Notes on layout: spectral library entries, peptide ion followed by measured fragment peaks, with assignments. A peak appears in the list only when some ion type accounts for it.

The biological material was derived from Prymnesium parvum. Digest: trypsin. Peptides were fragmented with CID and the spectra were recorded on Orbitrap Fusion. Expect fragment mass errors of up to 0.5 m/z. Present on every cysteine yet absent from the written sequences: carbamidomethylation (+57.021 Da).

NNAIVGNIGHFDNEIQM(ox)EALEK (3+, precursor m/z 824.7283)
276.2:0.033 <y2>
282.2:0.064 <b3-H2O>
283.1:0.084 <b3-NH3>
300.2:0.423 <b3>
385.2:0.038 <a4>
389.3:0.049 <y3>
396.2:0.067 <b4-NH3>
413.2:0.219 <b4>
460.3:0.020 <y4>
495.3:0.052 <b5-NH3>
512.3:0.118 <b5>
589.4:0.033 <y5>
736.5:0.082 <y6>
737.3:0.049 <y6 isotope>
748.3:0.140 <b14^2+>
779.4:0.049 <b8-NH3>
796.4:0.114 <b8>
846.4:0.022 <y7-H2O>
847.4:0.022 <y7-NH3>
864.4:0.245 <y7>
865.3:0.042 <y7 isotope>
868.9:0.035 <b16^2+>
895.5:0.039 <y15^2+>
942.4:0.037 <b17^2+>
952.5:0.055 <y16^2+>
977.5:0.152 <y8>
981.0:0.514 <y17^2+>
1007.1:0.027 <b18^2+>
1030.5:1.000 <y18^2+>
1087.0:0.569 <y19^2+>
1099.0:0.051 <b20^2+>
1122.6:0.348 <y20^2+>
1163.5:0.057 <b21^2+>
1220.5:0.021 <y10>
1252.6:0.019 <b12>
1366.6:0.019 <b13>
1495.6:0.022 <b14>
Estimated probability: 0.99

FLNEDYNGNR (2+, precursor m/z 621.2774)
233.2:0.291 <a2>
261.2:0.193 <b2>
289.2:0.023 <y2>
346.2:0.137 <y3>
375.2:0.108 <b3>
443.2:0.033 <y4-NH3>
460.2:0.209 <y4>
476.3:0.041 <a4>
491.2:0.182 <y8^2+>
504.3:0.129 <b4>
601.2:0.024 <b5-H2O>
602.2:0.043 <b5-NH3>
606.2:0.042 <y5-NH3>
612.3:0.181 <prec-H2O^2+>
738.4:0.356 <y6>
764.4:0.021 <b6-H2O>
782.5:0.040 <b6>
867.4:0.230 <y7>
896.3:0.027 <b7>
964.4:0.042 <y8-NH3>
981.4:1.000 <y8>
Estimated probability: 0.99

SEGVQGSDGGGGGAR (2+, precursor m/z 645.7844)
217.1:0.198 <b2>
246.1:0.144 <y2 or a3>
274.1:0.224 <b3>
285.2:0.089 <y3-H2O>
303.1:0.077 <y3>
345.2:0.493 <a4>
355.1:0.072 <b4-H2O>
360.3:0.049 <y4>
373.2:0.313 <b4>
374.2:0.090 <b4 isotope>
459.7:0.096 <y11^2+>
474.2:0.080 <y6>
500.3:0.299 <y12-H2O^2+>
501.2:0.243 <b5>
502.1:0.048 <b5 isotope>
531.4:0.427 <y7>
532.3:0.091 <y7 isotope>
537.8:0.322 <y13^2+>
602.4:0.123 <y14^2+>
627.3:0.078 <b7-H2O>
637.2:0.376 <prec-H2O^2+>
790.3:1.000 <y10>
791.3:0.294 <y10 isotope>
901.4:0.168 <y11-NH3>
902.5:0.050 <y11-NH3 isotope>
918.5:0.838 <y11>
919.4:0.327 <y11 isotope>
1074.5:0.115 <y13>
1075.5:0.055 <y13 isotope>
Estimated probability: 0.99

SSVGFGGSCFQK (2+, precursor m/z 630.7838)
256.1:0.171 <b3-H2O>
274.2:0.039 <b3>
275.2:0.041 <y2>
313.2:0.041 <b4-H2O>
331.2:0.083 <b4>
422.3:0.063 <y3>
450.3:0.127 <a5>
460.2:0.241 <b5-H2O>
478.3:0.308 <b5>
479.2:0.047 <b5 isotope>
494.3:0.039 <y9^2+>
517.2:0.068 <b6-H2O>
518.2:0.014 <b6-H2O isotope>
535.3:0.071 <b6>
543.8:0.440 <y10^2+>
574.3:0.042 <b7-H2O>
575.3:0.012 <b7-H2O isotope>
582.3:0.102 <y4>
583.4:0.031 <y4 isotope>
592.2:0.023 <b7>
621.8:0.243 <prec-H2O^2+>
661.3:0.021 <b8-H2O>
669.3:0.098 <y5>
679.2:0.022 <b8>
726.3:0.266 <y6>
727.3:0.065 <y6 isotope>
766.3:0.020 <y7-NH3>
783.4:1.000 <y7>
784.4:0.357 <y7 isotope>
821.3:0.027 <b9-H2O>
839.3:0.038 <b9>
930.4:0.236 <y8>
931.4:0.109 <y8 isotope>
987.4:0.607 <y9>
988.4:0.245 <y9 isotope>
1086.6:0.040 <y10>
1087.6:0.020 <y10 isotope>
1114.5:0.155 <b11>
1115.4:0.100 <b11 isotope>
Estimated probability: 0.99

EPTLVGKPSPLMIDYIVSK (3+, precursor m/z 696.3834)
423.2:0.538 <b4-H2O>
522.3:1.000 <b5-H2O>
523.3:0.258 <b5-H2O isotope>
541.2:0.185 <y9^2+>
597.2:0.182 <b6>
609.5:0.291 <y5>
690.5:0.106 <prec-H2O^3+>
724.5:0.431 <y6>
725.4:0.517 <b7>
726.5:0.239 <b7 isotope>
774.9:0.873 <y14^2+>
824.5:0.437 <y15^2+>
837.3:0.377 <y7>
Estimated probability: 0.99

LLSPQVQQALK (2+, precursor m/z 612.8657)
199.2:0.179 <a2>
227.2:0.203 <b2>
296.1:0.034 <b3-H2O>
314.2:0.257 <b3>
456.2:0.659 <y8^2+>
459.3:0.045 <y4>
490.8:0.201 <y9-H2O^2+>
499.8:1.000 <y9^2+>
521.4:0.085 <b5-H2O>
556.2:0.100 <y10^2+>
587.3:0.094 <y5>
603.8:0.543 <prec-H2O^2+>
638.3:0.066 <b6>
686.5:0.067 <y6>
766.4:0.043 <b7>
911.4:0.270 <y8>
965.4:0.080 <b9>
998.6:0.547 <y9>
1078.5:0.109 <b10>
Estimated probability: 0.99